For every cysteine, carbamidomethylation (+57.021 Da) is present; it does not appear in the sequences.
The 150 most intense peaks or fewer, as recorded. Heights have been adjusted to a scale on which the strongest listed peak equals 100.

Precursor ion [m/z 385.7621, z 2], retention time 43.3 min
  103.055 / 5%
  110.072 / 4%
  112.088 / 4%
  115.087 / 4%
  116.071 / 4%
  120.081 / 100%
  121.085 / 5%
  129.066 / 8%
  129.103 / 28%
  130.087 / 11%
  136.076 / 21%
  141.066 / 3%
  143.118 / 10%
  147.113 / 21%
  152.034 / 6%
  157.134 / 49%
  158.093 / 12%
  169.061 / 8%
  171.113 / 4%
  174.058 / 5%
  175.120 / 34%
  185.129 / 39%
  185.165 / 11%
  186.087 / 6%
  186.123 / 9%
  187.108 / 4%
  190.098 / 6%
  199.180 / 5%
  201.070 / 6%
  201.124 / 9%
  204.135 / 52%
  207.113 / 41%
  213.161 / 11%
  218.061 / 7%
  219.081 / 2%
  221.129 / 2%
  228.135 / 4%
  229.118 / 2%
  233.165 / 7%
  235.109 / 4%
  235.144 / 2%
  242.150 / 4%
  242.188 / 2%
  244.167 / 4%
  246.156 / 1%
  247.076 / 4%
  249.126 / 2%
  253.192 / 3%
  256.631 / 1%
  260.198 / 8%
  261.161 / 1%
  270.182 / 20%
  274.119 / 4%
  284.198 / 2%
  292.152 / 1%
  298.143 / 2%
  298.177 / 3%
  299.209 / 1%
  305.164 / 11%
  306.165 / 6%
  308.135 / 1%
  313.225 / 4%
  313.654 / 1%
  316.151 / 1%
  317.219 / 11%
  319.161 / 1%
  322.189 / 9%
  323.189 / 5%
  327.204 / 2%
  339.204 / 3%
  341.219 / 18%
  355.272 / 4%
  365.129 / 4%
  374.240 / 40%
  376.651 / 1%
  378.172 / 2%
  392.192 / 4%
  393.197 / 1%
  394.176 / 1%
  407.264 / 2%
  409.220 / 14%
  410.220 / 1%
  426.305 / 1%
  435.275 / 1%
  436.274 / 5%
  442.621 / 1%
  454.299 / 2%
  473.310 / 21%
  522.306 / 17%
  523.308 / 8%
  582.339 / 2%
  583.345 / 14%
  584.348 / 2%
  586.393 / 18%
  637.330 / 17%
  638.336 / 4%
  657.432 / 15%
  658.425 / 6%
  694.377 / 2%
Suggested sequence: IALVGIGK
Est. probability: 99%
Runners-up: none
Mods: none
Explained intensity: 40%
Observed mass: 769.510 Da
Residues the ladder does not order: none
Marked peaks:
* 147.113 = y1
* 204.135 = y2
* 317.219 = y3
* 374.240 = y4
* 473.310 = y5
* 586.393 = y6
* 657.432 = y7
* 185.129 = b2
* 454.299 = b5
* 129.103 = y1-18
* 130.087 = y1-17
* 186.123 = y2-18
* 187.108 = y2-17
* 299.209 = y3-18
* 157.134 = a2
* 426.305 = a5
* 228.135 = internal GIG
* 270.182 = internal LVG
* 284.198 = internal ALV
* 327.204 = internal VGIG
* 341.219 = internal ALVG

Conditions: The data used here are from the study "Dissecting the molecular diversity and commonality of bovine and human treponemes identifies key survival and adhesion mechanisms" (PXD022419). Sample details: organism: Treponema sp. T19; material: cell pellet. Enzymatic digestion was performed using trypsin. Acquisition was done on Q Exactive.